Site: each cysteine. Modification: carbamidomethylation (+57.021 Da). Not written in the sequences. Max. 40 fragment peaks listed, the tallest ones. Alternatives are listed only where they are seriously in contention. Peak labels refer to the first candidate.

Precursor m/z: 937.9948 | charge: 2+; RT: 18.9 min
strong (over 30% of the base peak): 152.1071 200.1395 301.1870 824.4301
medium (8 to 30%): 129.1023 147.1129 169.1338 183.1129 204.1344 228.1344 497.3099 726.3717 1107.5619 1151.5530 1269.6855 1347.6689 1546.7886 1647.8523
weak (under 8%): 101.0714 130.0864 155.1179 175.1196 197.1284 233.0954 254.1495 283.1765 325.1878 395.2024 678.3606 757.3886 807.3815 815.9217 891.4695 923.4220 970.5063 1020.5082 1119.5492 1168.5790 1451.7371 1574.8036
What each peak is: 147.1129: y1 +K, 204.1344: y2 +G, 301.1870: y3 +P, 497.3099: y4 +K[Crotonyl], 757.3886: y6 +EM, 970.5063: y8 +NV, 1107.5619: y9 +H, 1451.7371: y13, 726.3717: y13^2, 1647.8523: y15 +PV, 824.4301: y15^2, 228.1344: b2 +NI, 325.1878: b3 +P, 1574.8036: b14, 129.1023: y1-H2O, 130.0864: y1-NH3, 283.1765: y3-H2O, 815.9217: y15-NH3^2, 200.1395: a2, 169.1338: int(PV-CO), 197.1284: int(PV), 254.1495: int(PVG)
ID: NIPVGSTVHNVEMK[Crotonyl]PGK (0.99)
Modifications: crotonylation on K14
Molecular formula: C82H135N23O25S
Backbone bonds with an ion: 10 of 16
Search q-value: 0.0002
Organism: Escherichia coli
Residues the ladder does not order: N1-I2, G5-V8, N10-V11, E12-M13

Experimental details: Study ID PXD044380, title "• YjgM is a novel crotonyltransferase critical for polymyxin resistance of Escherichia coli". Organism(s): Escherichia coli. Sample details: material: whole-cell protein; genotype: wild type; extract: crotonyl-lysine peptide enrichment. Digestion: trypsin. Note that the data were acquired on Q Exactive with HCD fragmentation.